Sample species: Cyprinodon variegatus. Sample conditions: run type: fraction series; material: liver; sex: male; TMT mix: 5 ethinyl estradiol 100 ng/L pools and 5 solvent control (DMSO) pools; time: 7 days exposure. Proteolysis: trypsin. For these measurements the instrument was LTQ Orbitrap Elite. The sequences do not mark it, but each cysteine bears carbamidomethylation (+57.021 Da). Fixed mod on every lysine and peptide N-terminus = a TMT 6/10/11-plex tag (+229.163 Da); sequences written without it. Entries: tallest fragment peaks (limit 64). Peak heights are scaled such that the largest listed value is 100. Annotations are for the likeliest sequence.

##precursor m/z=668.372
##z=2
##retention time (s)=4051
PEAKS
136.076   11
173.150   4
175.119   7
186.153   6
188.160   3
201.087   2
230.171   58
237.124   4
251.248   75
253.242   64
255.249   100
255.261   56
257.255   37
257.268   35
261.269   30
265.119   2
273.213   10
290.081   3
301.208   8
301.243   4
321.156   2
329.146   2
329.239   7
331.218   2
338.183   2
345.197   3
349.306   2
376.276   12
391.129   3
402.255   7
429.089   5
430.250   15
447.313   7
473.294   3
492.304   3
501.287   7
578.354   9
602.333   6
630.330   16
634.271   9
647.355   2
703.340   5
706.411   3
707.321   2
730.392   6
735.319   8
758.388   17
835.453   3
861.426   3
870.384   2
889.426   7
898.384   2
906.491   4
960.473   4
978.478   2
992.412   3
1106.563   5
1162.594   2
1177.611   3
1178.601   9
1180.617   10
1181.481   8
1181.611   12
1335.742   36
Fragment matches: y1+ +K at 376.276; y2+ +A at 447.313; y3+ +M at 578.354; y4+ +Q at 706.411; y5+ +E at 835.453; y6+ +A at 906.491; b1+ +A at 301.208; b2+ +E at 430.250; b3+ +A at 501.287; b4+ +E at 630.330; b5+ +Q at 758.388; b6+ +M at 889.426; b7+ +A at 960.473; y4-NH3++ at 345.197; a1+ at 273.213; a2+ at 402.255; a3+ at 473.294; a4+ at 602.333; a5+ at 730.392; p+ at 1335.742; cleaved tag at 230.171
Call: AEAEQMAK
Assignment confidence: 0.99
Alternative assignments: none
Mods: only the fixed ones | Intensity explained: 30%